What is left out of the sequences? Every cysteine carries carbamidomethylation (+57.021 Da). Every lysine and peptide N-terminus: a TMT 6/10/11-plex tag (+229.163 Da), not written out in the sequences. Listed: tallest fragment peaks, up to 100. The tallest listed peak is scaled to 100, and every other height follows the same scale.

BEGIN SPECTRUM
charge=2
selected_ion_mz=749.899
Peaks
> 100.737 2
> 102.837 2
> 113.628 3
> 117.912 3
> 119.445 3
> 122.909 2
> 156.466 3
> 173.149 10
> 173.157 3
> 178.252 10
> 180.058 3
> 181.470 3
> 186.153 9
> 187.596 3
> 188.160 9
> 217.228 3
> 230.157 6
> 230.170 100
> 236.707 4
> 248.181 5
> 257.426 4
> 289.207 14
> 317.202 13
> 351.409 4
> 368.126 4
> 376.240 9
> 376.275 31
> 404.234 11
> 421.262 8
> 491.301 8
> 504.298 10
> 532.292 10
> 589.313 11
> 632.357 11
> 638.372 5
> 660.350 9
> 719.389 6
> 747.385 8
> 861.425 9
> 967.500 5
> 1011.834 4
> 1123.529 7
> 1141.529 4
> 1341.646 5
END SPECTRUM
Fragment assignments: y(1) at 376.275, y(2) at 491.301, y(3) at 638.372, y(7) at 967.500, b(1) at 317.202, b(2) at 404.234, b(3) at 532.292, b(4) at 589.313, b(5) at 660.350, b(6) at 747.385, b(7) at 861.425, b(9) at 1123.529, a(1) at 289.207, a(2) at 376.240, a(3) at 504.298, a(5) at 632.357, a(6) at 719.389, whole tag at 230.170
Best hit: SSQGASNFDK
Certainty: 0.99
Runners-up: n/a
Calculated mass: 1497.7829 Da
Bond coverage: 9 of 9
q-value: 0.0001
Protein match: Wings apart-like protein homolog (WAPL, Q7Z5K2)
Position in protein: 304-313
Organism: Homo sapiens
Observed mass: 1497.783 Da
Order not fixed by the main ion series: none

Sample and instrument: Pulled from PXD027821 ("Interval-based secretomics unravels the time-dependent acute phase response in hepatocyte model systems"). The material is from Homo sapiens. The sample: material: secretome (cell culture supernatant). Proteins were digested with trypsin. The mass spectrometer was Q Exactive.